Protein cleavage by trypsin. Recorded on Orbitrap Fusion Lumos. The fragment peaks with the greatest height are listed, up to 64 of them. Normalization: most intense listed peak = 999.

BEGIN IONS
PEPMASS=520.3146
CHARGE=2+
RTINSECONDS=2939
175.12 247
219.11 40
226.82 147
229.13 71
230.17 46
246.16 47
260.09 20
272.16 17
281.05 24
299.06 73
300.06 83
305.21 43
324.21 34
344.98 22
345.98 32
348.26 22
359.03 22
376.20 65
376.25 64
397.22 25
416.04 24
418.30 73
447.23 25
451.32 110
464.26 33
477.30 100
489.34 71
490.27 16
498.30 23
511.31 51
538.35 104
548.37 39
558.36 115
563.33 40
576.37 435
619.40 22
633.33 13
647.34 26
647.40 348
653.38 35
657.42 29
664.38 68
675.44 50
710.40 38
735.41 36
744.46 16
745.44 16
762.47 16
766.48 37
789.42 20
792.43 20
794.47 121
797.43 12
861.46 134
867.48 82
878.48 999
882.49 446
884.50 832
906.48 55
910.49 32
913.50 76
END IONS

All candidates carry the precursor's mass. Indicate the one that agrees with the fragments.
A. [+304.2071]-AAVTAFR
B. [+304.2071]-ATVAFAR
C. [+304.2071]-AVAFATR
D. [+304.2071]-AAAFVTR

B

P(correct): 99%
Fragment assignments:
mz,ion
576.37,b3
647.40,b4
175.12,y1
794.47,b5
558.36,b3-H2O
477.30,b2
229.13,y2-NH3
664.38,y6
376.20,y3-NH3
376.25,b1
511.31,precursor-H2O(2+)
246.16,y2
305.21,intact tag
563.33,y5
548.37,a3
766.48,a5
464.26,y4
447.23,y4-NH3
348.26,a1
619.40,a4
272.16,TVA internal
Further peaks fit a co-eluting peptide: [+304.2071]-IASVSSGDSK[+304.2071] (3+), giving y1 451.32, b2 489.34, y2 538.35, y3 653.38, b4 675.44, y4 710.40, b5 762.47, y5 797.43